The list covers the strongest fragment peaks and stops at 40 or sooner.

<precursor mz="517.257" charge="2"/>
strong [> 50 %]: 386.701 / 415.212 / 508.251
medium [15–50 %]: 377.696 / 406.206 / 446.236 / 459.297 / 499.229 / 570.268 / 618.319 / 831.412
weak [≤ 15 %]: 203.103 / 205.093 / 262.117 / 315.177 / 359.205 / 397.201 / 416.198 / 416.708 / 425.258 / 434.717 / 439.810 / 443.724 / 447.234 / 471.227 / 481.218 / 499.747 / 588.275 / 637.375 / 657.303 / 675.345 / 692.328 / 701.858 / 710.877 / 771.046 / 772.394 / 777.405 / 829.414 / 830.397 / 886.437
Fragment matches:
203.10 → y2 +PS
359.21 → y3 +R
446.24 → y4 +S
618.32 → y6 +TA
675.35 → y7 +G
772.39 → y8 +P
386.70 → y8²⁺
829.41 → y9 +G
415.21 → y9²⁺
886.44 → y10 +G
443.72 → y10²⁺
205.09 → b2 +FG
262.12 → b3 +G
416.20 → b5 +PG
588.28 → b7 +TA
831.41 → b9 +SR
377.70 → y8-H2O²⁺
406.21 → y9-H2O²⁺
434.72 → y10-H2O²⁺
499.23 → b6-H2O
570.27 → b7-H2O
657.30 → b8-H2O
508.25 → p-H2O²⁺
315.18 → internal ASR
Peptide candidates: {"FGGPGTASRPS": "99%"}
Calculated mass: 1032.4989 Da | Explained intensity: 84% | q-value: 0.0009 | Source protein: Vimentin (VIM, P08670) | Location: 15-25 | Residues the ladder does not order: T6-A7, P10-S11

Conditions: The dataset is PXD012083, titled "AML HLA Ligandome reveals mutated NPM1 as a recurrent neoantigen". Sample from Homo sapiens. No protease step here; the peptides were measured undigested. Fragmentation mode: CID.